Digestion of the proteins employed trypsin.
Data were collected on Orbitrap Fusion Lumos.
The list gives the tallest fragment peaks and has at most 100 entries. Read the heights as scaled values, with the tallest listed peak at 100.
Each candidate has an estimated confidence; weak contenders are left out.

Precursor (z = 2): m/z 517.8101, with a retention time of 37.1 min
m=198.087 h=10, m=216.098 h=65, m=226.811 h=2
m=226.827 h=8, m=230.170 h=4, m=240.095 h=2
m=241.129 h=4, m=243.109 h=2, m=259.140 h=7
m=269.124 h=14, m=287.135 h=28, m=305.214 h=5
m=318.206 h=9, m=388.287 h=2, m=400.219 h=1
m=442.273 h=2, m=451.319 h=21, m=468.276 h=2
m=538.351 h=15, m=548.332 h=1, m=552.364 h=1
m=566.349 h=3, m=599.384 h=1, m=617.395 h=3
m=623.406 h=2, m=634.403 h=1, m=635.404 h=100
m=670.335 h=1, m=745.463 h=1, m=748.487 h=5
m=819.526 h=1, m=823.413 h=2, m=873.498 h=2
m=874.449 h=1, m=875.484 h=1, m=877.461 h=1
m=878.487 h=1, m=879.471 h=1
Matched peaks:
| m/z | ion |
|---|---|
| 451.319 | y1 |
| 538.351 | y2 |
| 635.404 | y3 |
| 748.487 | y4 |
| 819.526 | y5 |
| 216.098 | b2 |
| 287.135 | b3 |
| 400.219 | b4 |
| 617.395 | y3-H2O |
| 198.087 | b2-H2O |
| 269.124 | b3-H2O |
| 259.140 | a3 |
| 305.214 | cleaved tag |
What it could be:
1. NTAIPSK[TMTpro] (99%)
Mods: a TMTpro tag on K7; Mass error: -3.5 ppm; Explained intensity: 82%; From protein: Chaperone protein DnaK (dnaK, Q6MNF8); Protein's organism: Bdellovibrio bacteriovorus; Precursor neutral mass: 1033.606 Da